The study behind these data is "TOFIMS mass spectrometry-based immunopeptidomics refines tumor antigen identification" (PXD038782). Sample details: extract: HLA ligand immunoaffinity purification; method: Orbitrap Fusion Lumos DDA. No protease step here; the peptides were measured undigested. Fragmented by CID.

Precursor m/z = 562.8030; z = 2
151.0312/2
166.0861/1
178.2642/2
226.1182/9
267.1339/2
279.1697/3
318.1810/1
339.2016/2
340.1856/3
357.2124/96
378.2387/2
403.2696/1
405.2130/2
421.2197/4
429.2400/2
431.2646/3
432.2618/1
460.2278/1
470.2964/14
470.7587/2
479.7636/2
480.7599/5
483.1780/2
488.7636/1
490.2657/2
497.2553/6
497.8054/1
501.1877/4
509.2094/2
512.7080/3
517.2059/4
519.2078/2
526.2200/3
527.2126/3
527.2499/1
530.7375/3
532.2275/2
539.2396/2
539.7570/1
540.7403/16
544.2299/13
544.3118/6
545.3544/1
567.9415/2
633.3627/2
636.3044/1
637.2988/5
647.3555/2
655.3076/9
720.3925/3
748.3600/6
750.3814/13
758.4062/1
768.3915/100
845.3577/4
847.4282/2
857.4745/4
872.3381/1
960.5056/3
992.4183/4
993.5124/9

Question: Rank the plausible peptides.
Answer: QYISYIPQI (99%)

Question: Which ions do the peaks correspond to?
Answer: {"357.2124": "y3", "470.2964": "y4", "633.3627": "y5", "720.3925": "y6", "405.2130": "b3", "655.3076": "b5", "768.3915": "b6", "339.2016": "y3-H2O", "340.1856": "y3-NH3", "637.2988": "b5-H2O", "750.3814": "b6-H2O", "847.4282": "b7-H2O", "226.1182": "PQ internal", "527.2499": "YISY internal"}

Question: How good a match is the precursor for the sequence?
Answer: Taking 562.8030 as the calculated m/z, the error equals +0.1 ppm.